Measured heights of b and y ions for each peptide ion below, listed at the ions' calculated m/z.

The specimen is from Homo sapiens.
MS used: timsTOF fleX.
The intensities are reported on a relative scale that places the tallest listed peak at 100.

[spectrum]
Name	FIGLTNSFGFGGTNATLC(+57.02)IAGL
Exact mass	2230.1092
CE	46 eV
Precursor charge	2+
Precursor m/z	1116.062
m/e       height    ion
=============================
880.456   23        b8
932.487   28        y9
937.478   21        b9
1084.546  100       b10
1147.578  81        y12

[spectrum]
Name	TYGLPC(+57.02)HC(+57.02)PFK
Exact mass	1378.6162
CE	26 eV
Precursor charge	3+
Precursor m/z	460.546
m/e       height    ion
=============================
415.187   11        b7 2+
551.265   27        y4
692.307   69        b6
945.407   100       y7
1058.491  10        y8
1115.512  50        y9

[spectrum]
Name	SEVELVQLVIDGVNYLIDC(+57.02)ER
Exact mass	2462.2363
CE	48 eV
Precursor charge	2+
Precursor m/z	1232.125
m/e       height    ion
=============================
898.488   31        b8
968.451   46        y7
997.556   100       b9
1082.494  35        y8
1110.641  26        b10
1225.667  32        b11
1238.583  27        y10

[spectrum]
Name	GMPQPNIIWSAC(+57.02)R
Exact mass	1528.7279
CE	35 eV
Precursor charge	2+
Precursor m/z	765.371
m/e       height    ion
=============================
792.382   22        y6
851.444   45        b8
905.466   24        y7
1019.509  100       y8
1037.524  29        b9
1116.562  41        y9
1124.556  69        b10

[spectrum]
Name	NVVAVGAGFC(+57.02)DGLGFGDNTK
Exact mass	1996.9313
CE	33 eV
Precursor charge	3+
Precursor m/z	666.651
m/e       height    ion
=============================
341.164   96        y6 2+
483.293   43        b5
512.241   43        y10 2+
738.342   15        y7
758.330   56        y15 2+
815.441   30        b9
851.426   48        y8
892.917   81        y18 2+
908.447   96        y9
942.451   27        y19 2+
975.472   25        b10
1023.474  100       y10
1090.499  53        b11
1183.505  73        y11

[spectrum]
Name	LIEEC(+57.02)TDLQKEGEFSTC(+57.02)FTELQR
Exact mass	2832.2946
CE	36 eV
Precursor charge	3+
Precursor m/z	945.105
m/e       height    ion
=============================
802.357   62        y13 2+
861.366   51        b7
866.404   13        y14 2+
890.409   43        b15 2+
930.433   13        y15 2+
940.933   77        b16 2+
953.451   71        y7
974.450   13        b8
986.975   66        y16 2+
1020.948  13        b17 2+
1044.489  87        y17 2+
1054.499  79        y8
1095.013  43        y18 2+
1102.509  100       b9
1141.531  31        y9
1209.527  60        b20 2+

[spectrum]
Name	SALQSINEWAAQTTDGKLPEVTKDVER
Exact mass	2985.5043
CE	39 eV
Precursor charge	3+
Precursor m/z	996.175
m/e       height    ion
=============================
843.421   84        b8
979.513   16        y18 2+
1072.553  100       y19 2+
1072.563  76        y9
1100.537  76        b10
1194.095  16        y21 2+

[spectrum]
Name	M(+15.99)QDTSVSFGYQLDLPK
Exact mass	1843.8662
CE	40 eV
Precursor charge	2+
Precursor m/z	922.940
m/e       height    ion
=============================
876.483   63        y7
933.504   54        y8
969.398   59        b9
1080.572  34        y9
1167.604  100       y10

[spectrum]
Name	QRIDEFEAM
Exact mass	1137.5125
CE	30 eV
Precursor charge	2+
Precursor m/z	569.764
m/e       height    ion
=============================
626.249   13        y5
789.389   47        b6
854.360   36        y7
918.432   43        b7
989.469   100       b8